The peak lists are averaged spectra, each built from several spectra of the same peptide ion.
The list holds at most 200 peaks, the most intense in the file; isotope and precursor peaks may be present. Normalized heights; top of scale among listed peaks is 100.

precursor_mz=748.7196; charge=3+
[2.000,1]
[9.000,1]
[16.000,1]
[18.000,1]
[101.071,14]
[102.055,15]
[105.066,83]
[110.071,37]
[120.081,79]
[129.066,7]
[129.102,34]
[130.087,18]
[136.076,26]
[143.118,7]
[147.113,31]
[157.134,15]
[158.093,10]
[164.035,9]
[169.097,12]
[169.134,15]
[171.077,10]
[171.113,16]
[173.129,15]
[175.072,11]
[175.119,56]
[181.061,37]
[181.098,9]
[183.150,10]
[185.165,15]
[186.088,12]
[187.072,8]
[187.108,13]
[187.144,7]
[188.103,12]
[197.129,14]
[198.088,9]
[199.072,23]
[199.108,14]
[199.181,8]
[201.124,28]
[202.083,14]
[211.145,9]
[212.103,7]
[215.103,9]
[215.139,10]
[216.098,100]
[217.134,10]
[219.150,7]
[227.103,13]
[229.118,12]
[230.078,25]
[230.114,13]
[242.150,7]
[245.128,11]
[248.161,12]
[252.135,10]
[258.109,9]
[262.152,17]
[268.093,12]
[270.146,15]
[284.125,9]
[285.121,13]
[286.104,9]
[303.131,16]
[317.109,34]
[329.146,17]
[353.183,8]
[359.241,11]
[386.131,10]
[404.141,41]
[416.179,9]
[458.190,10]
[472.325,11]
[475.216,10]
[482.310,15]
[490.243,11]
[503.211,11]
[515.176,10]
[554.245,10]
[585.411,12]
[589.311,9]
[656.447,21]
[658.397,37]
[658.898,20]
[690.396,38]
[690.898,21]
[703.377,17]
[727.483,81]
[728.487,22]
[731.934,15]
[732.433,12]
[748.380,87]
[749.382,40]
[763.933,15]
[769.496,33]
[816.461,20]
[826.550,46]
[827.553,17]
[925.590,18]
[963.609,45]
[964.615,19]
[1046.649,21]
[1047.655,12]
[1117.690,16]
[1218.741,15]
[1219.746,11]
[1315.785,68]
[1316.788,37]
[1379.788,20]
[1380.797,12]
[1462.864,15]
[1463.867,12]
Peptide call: SQSSNDVFPTAM[+15.9949]HVAALLALR (0.99)
Formula: C97H158N28O31S
Monoisotopic mass: 2243.1369 Da
Protein: Fumarate hydratase class II (fumC, P05042)
Ion assignments:
m/z 175.119: y1
m/z 359.241: y3
m/z 472.325: y4
m/z 585.411: y5
m/z 656.447: y6
m/z 727.483: y7
m/z 826.550: y8
m/z 963.609: y9
m/z 482.310: y9^2
m/z 1379.788: y13
m/z 690.396: y13^2
m/z 763.933: y14^2
m/z 216.098: b2
m/z 303.131: b3
m/z 158.093: y1-17
m/z 1046.649: y10-64
m/z 1117.690: y11-64
m/z 1218.741: y12-64
m/z 1315.785: y13-64
m/z 658.397: y13-64^2
m/z 1462.864: y14-64
m/z 731.934: y14-64^2
m/z 198.088: b2-18
m/z 199.072: b2-17
m/z 285.121: b3-18
m/z 286.104: b3-17
m/z 188.103: a2
m/z 242.150: int. VAA
m/z 252.135: int. PTA-18
m/z 270.146: int. PTA
m/z 317.109: int. SND
m/z 329.146: int. NDV
m/z 404.141: int. SSND
m/z 416.179: int. SNDV
m/z 554.245: int. PTAM[+15.9949]H
m/z 101.071: Q immonium
m/z 110.071: H immonium
m/z 120.081: F immonium
m/z 658.898: y13-64^2 iso1
m/z 690.898: y13^2 iso1
m/z 728.487: y7 iso1
m/z 732.433: y14-64^2 iso1
m/z 827.553: y8 iso1
m/z 964.615: y9 iso1
m/z 1047.655: y10-64 iso1
m/z 1219.746: y12-64 iso1
m/z 1316.788: y13-64 iso1
m/z 1380.797: y13 iso1
m/z 1463.867: y14-64 iso1

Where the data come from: Biological source: Escherichia coli. Note that fragmentation was by HCD.